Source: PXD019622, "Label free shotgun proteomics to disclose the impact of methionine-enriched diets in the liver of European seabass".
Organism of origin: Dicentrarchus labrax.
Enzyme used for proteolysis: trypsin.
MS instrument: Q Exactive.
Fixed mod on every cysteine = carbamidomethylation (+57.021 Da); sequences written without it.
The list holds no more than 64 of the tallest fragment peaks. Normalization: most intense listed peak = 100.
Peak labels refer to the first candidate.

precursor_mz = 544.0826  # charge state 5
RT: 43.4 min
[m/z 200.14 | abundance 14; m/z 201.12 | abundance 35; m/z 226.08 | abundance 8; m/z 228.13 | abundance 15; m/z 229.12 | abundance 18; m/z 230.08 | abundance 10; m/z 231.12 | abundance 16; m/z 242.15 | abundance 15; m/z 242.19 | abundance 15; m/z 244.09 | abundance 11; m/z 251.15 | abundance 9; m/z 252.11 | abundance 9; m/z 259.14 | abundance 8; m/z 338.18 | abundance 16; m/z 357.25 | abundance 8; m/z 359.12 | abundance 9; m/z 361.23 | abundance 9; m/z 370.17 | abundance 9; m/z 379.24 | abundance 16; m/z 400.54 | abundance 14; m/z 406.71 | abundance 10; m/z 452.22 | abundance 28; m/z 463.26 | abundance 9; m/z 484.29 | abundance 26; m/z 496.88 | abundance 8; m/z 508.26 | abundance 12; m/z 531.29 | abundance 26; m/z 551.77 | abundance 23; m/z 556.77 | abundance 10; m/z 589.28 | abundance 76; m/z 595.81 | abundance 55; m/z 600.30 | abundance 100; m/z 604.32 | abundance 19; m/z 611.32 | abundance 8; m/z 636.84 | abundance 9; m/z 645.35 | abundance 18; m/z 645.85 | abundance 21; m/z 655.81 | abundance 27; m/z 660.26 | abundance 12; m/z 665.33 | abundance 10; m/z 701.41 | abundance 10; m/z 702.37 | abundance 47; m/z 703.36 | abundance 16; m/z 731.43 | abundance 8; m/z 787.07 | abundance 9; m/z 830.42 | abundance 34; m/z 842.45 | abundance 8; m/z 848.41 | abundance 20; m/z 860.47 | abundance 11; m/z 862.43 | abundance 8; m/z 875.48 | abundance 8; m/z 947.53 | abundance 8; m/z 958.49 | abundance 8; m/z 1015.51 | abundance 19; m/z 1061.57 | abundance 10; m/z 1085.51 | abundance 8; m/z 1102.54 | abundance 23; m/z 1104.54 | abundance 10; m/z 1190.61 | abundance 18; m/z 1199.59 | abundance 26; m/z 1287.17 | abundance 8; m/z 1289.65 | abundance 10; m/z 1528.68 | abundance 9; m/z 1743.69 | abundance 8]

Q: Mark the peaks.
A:
- y(2) +YR, 338.18
- y(3) +N, 452.22
- y(4) +H, 589.28
- y(5) +L, 702.37
- y(6) +Q, 830.42
- y(7) +Q, 958.49
- y(8) +G, 1015.51
- y(8)^2+, 508.26
- y(9) +S, 1102.54
- y(9)^2+, 551.77
- y(10) +P, 1199.59
- y(10)^2+, 600.30
- y(10)^3+, 400.54
- b(2) +LK, 242.19
- b(3) +H, 379.24
- b(9), 947.53
- b(10) +N, 1061.57
- b(10)^2+, 531.29
- b(11) +E, 1190.61
- b(11)^2+, 595.81
- b(12)^2+ +V, 645.35
- y(9)-NH3, 1085.51
- y(11)-H2O^2+, 655.81
- b(3)-H2O, 361.23
- b(12)-NH3^2+, 636.84
- int(VT), 201.12
- int(NE-H2O), 226.08
- int(EV), 229.12
- int(DN), 230.08
- int(QL), 242.15
- int(NE), 244.09
- int(LH), 251.15
- int(HN), 252.11
- int(DNE), 359.12
- int(PSGQ), 370.17
- int(PSGQQL), 611.32
- b(12)^2+ M+1, 645.85

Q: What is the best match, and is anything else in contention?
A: LKHPGVTVDNEVVEPSGQQLHNYR - 0.99

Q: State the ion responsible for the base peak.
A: At m/z 600.30: y(10)^2+, corresponding to the last 10 residues (PSGQQLHNYR), charge 2+.

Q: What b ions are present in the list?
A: b2, b3, b9, b10, b11 and b12.